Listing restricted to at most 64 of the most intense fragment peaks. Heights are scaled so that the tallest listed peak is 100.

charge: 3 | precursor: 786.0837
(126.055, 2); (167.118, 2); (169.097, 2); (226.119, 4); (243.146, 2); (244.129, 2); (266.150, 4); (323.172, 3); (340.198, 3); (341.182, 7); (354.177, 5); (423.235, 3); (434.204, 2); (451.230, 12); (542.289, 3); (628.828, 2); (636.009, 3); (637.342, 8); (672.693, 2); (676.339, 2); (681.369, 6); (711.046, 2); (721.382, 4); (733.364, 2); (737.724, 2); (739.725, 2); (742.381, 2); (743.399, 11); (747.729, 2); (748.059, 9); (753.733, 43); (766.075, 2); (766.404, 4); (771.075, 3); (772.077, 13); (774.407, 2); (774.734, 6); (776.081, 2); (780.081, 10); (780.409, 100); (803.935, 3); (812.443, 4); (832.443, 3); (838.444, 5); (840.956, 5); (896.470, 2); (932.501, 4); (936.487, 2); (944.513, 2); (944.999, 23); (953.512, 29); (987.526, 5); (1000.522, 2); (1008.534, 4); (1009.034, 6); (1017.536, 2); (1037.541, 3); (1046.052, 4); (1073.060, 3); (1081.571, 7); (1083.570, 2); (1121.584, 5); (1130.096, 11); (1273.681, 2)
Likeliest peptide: PPAGQPQGPPRPPQGGRPSRPPQ
Certainty: very strong
PTMs: none; Molecular formula: C102H162N36O29; Monoisotopic mass: 2355.2308 Da; Bond coverage: 11 of 22; Neutral mass: 2355.229 Da
Ion assignments: 244.13: y(2); 341.18: y(3); 681.37: y(6); 1273.68: y(12); 637.34: y(12)^2+; 812.44: y(15)^2+; 840.96: y(16)^2+; 953.51: y(18)^2+; 1017.54: y(19)^2+; 1046.05: y(20)^2+; 1081.57: y(21)^2+; 721.38: y(21)^3+; 1130.10: y(22)^2+; 753.73: y(22)^3+; 266.15: b(3); 323.17: b(4); 451.23: b(5); 676.34: b(7); 733.36: b(8); 1083.57: b(11); 542.29: b(11)^2+; 838.44: b(17)^2+; 1008.53: b(20)^2+; 226.12: y(2)-18; 628.83: y(12)-17^2+; 803.94: y(15)-17^2+; 832.44: y(16)-17^2+; 896.47: y(17)-17^2+; 944.51: y(18)-18^2+; 945.00: y(18)-17^2+; 1009.03: y(19)-17^2+; 1037.54: y(20)-17^2+; 1073.06: y(21)-17^2+; 1121.58: y(22)-17^2+; 434.20: b(5)-17; 167.12: a(2); 423.24: a(5); 780.08: prec-18^3+; 780.41: prec-17^3+; 169.10: internal PA; 354.18: internal QPQ

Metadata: The biological material was derived from Homo sapiens. Sample details: material: stimulated saliva; extract: LysC and trypsin digest; method: nano-LC C18 reversed phase, Q Exactive HF, top12 DDA HCD. Peptide fragmentation: HCD.